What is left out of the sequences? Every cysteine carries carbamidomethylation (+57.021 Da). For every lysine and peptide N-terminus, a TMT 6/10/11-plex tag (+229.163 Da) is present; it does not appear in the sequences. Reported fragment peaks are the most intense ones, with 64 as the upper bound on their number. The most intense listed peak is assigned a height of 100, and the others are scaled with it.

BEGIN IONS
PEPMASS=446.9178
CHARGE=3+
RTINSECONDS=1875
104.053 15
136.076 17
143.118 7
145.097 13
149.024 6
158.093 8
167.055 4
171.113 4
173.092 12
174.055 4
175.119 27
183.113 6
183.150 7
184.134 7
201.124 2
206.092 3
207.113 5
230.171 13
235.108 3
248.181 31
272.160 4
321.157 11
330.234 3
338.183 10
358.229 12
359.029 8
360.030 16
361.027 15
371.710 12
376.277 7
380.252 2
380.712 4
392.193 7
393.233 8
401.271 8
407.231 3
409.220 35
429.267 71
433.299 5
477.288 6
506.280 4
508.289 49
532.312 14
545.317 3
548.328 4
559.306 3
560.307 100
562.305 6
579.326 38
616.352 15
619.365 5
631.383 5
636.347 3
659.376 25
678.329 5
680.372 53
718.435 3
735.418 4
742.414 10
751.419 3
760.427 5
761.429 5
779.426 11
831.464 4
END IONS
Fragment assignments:
175.119	y1 +R
338.183	y2 +Y
409.220	y3 +A
508.289	y4 +V
579.326	y5 +A
680.372	y6 +T
358.229	b2 +GA
429.267	b3 +A
560.307	b4 +M
659.376	b5 +V
760.427	b6 +T
831.464	b7 +A
158.093	y1-NH3
321.157	y2-NH3
392.193	y3-NH3
562.305	y5-NH3
761.429	y7-H2O
742.414	b6-H2O
330.234	a2
401.271	a3
532.312	a4
631.383	a5
143.118	internal AV-CO
145.097	internal TA-CO
171.113	internal AV
173.092	internal TA
183.113	internal VT-H2O
201.124	internal VT
207.113	internal AY-CO
235.108	internal AY
272.160	internal VTA
104.053	M immonium
136.076	Y immonium
230.171	cleaved tag
Best hit: GAAMVTAVAYR
How sure: 0.99
Mods: only the fixed ones; Elemental formula: C56[13C]4H100N15[15N]O16S; Calculated mass: 1337.7328 Da; Precursor error: -1.0 ppm; Explained intensity: 74%; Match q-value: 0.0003; Precursor neutral mass: 1337.732 Da

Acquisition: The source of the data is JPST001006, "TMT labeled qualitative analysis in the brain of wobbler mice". Sampled organism(s): Mus musculus. Sample conditions: material: brain; tmt mix: wobbler and wild type; fraction: 12. Protease: trypsin. Tandem mass spectra were obtained on Q Exactive.